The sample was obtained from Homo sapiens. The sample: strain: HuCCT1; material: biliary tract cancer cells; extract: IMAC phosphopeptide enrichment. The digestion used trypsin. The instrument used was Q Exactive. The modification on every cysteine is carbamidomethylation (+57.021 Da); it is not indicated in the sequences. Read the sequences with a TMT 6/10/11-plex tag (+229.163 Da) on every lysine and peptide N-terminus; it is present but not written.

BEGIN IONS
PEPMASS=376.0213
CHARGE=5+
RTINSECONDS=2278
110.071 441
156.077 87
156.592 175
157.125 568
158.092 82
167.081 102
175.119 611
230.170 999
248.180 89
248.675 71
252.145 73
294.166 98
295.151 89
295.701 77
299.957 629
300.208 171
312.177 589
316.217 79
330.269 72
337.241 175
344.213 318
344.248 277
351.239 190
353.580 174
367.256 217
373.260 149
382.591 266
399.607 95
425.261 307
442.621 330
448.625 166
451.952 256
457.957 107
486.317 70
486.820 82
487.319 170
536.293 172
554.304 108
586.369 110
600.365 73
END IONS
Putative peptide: NKKS[Phospho]PEIHR [0.99]
Mods: phosphorylation on S4; Molecular formula: C71[13C]12H142N20[15N]3O23P; Bonds covered: 7 of 8; Observed mass: 1875.070 Da
Fragment matches:
m/z 230.170: cleaved tag
m/z 175.119: y(1)
m/z 312.177: y(2)
m/z 110.071: imm(H)
m/z 344.213: b(1)
m/z 425.261: y(3)
m/z 351.239: b(2)^2+
m/z 156.592: y(2)^2+
m/z 353.580: b(3)^3+
m/z 536.293: y(4)-18
m/z 554.304: y(4)
m/z 294.166: y(2)-18
m/z 295.151: y(2)-17
m/z 158.092: y(1)-17
m/z 316.217: a(1)